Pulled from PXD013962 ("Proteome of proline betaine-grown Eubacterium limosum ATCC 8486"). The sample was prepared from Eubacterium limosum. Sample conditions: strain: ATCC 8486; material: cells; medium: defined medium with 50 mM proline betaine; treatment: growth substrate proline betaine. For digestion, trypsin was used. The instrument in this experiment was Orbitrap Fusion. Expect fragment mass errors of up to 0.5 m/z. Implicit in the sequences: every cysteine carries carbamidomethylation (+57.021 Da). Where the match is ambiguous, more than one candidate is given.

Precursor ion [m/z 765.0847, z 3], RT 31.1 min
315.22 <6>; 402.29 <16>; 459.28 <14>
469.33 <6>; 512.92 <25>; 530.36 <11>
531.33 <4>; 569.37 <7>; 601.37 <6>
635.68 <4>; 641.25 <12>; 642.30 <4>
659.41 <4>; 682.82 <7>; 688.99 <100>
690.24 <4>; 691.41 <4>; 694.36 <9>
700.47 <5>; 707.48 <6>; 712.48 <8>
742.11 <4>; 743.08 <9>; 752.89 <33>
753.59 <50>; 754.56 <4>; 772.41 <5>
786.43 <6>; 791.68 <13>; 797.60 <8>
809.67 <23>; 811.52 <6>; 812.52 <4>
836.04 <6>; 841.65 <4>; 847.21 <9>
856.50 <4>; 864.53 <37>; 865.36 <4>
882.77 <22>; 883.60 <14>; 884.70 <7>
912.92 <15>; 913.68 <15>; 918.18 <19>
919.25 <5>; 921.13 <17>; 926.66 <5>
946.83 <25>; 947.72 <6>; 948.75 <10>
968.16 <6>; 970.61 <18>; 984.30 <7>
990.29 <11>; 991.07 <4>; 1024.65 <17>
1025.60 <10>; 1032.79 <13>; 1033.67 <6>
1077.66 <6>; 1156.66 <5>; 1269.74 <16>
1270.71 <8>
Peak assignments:
  315.22 y3 +PAK
  402.29 y4 +S
  459.28 y5 +G
  530.36 y6 +A
  601.37 y7 +A
  700.47 y8 +V
  856.50 y10 +GV
  1024.65 y12 +PA
  512.92 y12++
  569.37 y13++ +I
  742.11 y16++ +TED
  791.68 y17++ +V
  912.92 y20++ +GSV
  948.75 y21++ +A
  984.30 y22++ +A
  469.33 b6
  712.48 b9 +GSV
  811.52 b10 +V
  1156.66 b13 +TED
  1269.74 b14 +I
  797.60 b18++
  847.21 b19++ +V
  882.77 b20++ +A
  918.18 b21++ +A
  946.83 b22++ +G
  990.29 b23++ +S
  694.36 b9-H2O
  531.33 y6 13C
  812.52 b10 13C
  1025.60 y12 13C
  1270.71 b14 13C
Candidate peptides:
1) GAVVAAGSVVTEDIPAGVVAAGSPAK - confident, 99%
Modified residues: none; Molecular formula: C100H169N27O34; Theoretical neutral mass: 2292.2325 Da; Error: -0.1 ppm; Cleavages seen: 14 of 25; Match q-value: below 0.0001; Protein match: 2,3,4,5-tetrahydropyridine-2,6-dicarboxylate N-acetyltransferase (dapH, A0AAC9QU90); Protein positions: 197-222; Species: Eubacterium limosum; Neutral mass: 2292.232 Da